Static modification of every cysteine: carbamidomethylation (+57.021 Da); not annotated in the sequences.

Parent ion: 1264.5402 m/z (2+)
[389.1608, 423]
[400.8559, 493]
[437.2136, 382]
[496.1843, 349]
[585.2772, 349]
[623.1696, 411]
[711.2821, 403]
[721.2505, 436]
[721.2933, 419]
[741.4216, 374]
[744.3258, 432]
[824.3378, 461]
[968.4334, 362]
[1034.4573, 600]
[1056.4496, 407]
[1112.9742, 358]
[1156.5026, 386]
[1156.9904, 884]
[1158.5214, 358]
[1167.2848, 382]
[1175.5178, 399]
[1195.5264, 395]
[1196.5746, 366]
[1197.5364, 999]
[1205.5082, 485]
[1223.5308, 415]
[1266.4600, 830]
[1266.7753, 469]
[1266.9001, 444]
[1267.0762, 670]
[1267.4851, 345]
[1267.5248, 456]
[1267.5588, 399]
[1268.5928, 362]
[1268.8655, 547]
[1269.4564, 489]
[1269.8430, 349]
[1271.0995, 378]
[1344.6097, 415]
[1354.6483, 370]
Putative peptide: FHLGEPEASTQFMTQNYQDSPT, 85%
Elemental formula: C110H158N28O39S | Monoisotopic mass: 2527.0962 Da | Error: -12.0 ppm | Cleavages seen: 6 of 21 | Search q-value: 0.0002 | Precursor neutral mass: 2527.066 Da | Residues whose order the peaks leave open: F1-S9, T10-Q11, M13-Q15, N16-D19, P21-T22
Ion assignments:
[389.1608, 423] ?
[400.8559, 493] ?
[437.2136, 382] ?
[496.1843, 349] ?
[585.2772, 349] ?
[623.1696, 411] ?
[711.2821, 403] ?
[721.2505, 436] ?
[721.2933, 419] ?
[741.4216, 374] ?
[744.3258, 432] ?
[824.3378, 461] y7
[968.4334, 362] b9
[1034.4573, 600] ?
[1056.4496, 407] ?
[1112.9742, 358] b19++
[1156.5026, 386] b20++
[1156.9904, 884] ?
[1158.5214, 358] ?
[1167.2848, 382] ?
[1175.5178, 399] ?
[1195.5264, 395] ?
[1196.5746, 366] ?
[1197.5364, 999] b11
[1205.5082, 485] ?
[1223.5308, 415] ?
[1266.4600, 830] ?
[1266.7753, 469] ?
[1266.9001, 444] ?
[1267.0762, 670] ?
[1267.4851, 345] ?
[1267.5248, 456] ?
[1267.5588, 399] ?
[1268.5928, 362] ?
[1268.8655, 547] ?
[1269.4564, 489] ?
[1269.8430, 349] ?
[1271.0995, 378] ?
[1344.6097, 415] b12
[1354.6483, 370] ?

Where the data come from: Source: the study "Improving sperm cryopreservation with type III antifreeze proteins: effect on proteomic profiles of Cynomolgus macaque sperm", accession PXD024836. Conditions of this sample: organism: Macaca fascicularis; material: sperm. Digestion: trypsin. Mass spectrometer used: timsTOF Pro.